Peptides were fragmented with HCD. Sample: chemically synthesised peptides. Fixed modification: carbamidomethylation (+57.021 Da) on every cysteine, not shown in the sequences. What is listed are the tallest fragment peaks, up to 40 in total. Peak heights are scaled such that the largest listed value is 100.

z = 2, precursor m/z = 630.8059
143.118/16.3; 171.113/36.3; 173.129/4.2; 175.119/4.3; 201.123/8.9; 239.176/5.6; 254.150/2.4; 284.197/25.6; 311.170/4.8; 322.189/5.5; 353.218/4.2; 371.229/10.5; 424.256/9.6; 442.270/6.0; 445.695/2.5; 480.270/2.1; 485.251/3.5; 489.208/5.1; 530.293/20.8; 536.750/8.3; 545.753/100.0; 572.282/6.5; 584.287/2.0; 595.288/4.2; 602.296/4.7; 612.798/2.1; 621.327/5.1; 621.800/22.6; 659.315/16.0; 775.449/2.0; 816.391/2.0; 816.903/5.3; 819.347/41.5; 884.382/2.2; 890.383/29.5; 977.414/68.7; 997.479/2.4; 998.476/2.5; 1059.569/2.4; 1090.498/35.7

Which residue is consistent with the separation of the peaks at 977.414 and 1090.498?
Gap: 113.084 | Match: leucine or isoleucine (L/I) | Residue mass: 113.084

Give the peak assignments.
y1+ (175.12) | y2+ (322.19) | y3+ (485.25) | y4+ (572.28) | y5+ (659.32) | y6+ (819.35) | y7+ (890.38) | y7++ (445.70) | y8+ (977.41) | y8++ (489.21) | y9+ (1090.50) | y9++ (545.75) | y10++ (595.29) | b2+ (171.11) | b3+ (284.20) | b4+ (371.23) | b5+ (442.27) | b6+ (602.30) | y9-H2O++ (536.75) | b4-H2O+ (353.22) | b5-H2O+ (424.26) | b6-H2O+ (584.29) | a2+ (143.12) | precursor-H2O++ (621.80) | int LS-CO (173.13) | int LS (201.12)

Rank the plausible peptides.
* AVLSACSSYFR (0.99)

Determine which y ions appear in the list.
y1, y2, y3, y4, y5, y6, y7, y8, y9 and y10.

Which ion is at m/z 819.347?
mz=819.347; ion=y6+; description=the last 6 residues (CSSYFR), charge 1+